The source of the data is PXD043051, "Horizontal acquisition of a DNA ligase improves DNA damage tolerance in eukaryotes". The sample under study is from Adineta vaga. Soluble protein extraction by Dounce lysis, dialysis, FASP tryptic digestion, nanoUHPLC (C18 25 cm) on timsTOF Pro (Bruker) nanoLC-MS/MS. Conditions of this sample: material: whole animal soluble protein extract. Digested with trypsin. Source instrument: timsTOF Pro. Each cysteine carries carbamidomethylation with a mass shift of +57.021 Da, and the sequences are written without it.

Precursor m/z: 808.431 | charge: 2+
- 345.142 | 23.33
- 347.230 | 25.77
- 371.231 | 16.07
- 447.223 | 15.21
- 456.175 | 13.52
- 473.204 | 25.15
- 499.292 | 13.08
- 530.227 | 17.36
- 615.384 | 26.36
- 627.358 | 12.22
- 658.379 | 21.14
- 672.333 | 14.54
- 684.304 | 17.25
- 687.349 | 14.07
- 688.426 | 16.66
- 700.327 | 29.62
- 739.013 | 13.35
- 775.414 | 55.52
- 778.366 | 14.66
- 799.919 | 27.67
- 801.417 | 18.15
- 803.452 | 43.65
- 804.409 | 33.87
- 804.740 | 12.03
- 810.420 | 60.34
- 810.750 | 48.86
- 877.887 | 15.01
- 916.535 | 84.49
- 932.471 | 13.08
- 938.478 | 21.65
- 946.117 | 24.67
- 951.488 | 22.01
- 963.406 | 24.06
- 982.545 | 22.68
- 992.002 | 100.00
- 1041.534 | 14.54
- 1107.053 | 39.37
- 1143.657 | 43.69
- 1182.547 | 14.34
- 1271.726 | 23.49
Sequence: TNEQGGILDDLIVTK (confidence 0.99)
Backbone bonds with an ion: 7 of 14
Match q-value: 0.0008
Termini: one end was not made by the enzyme
Ion assignments: b3+ 345.14; y3+ 347.23; b4-NH3+ 456.18; b4+ 473.20; b5+ 530.23; y12-H2O++ 627.36; a7+ 672.33; y6+ 688.43; b7+ 700.33; precursor-NH3++ 799.92; y7+ 803.45; y8+ 916.54; y11+ 1143.66; y12+ 1271.73